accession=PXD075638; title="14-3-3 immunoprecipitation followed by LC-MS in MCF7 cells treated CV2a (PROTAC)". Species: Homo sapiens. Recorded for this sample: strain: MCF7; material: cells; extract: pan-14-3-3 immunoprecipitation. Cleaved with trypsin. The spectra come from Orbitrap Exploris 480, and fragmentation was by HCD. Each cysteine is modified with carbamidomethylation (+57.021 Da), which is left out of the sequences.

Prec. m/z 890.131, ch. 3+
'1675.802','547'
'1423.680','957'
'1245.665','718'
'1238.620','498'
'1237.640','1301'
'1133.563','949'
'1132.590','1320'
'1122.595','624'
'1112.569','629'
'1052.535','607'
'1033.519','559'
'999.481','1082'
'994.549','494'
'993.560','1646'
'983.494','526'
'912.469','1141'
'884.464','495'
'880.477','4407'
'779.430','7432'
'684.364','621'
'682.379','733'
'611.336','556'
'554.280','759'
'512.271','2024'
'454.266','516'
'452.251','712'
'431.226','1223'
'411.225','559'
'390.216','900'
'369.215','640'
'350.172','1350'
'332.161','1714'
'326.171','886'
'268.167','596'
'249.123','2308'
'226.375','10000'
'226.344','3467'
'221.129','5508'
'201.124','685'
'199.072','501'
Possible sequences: {"TFTVTEKPEVIDAS(fo)ELTPAVTTYK": 0.90}
Modified residues: formylation on S14
Chemical formula: C120H190N26O42
Cleavages seen: 14 of 23
Protein's organism: Streptococcus sp.
Neutral mass: 2667.371 Da
Explained peaks: 201.124 [int. TV]; 221.129 [a2]; 249.123 [b2]; 268.167 [int. PAV]; 326.171 [int. PEV]; 332.161 [b3-H2O]; 350.172 [b3]; 369.215 [int. TPAV]; 390.216 [y7 2+]; 411.225 [y3]; 431.226 [b4-H2O]; 454.266 [int. KPEV]; 512.271 [y4]; 554.280 [int. PEVID]; 611.336 [y5]; 682.379 [y6]; 779.430 [y7]; 880.477 [y8]; 884.464 [parent-NH3 3+]; 993.560 [y9]; 1033.519 [b9]; 1122.595 [y10]; 1132.590 [b10]; 1237.640 [y11]; 1245.665 [b11]; 1423.680 [y13]; 1675.802 [b15]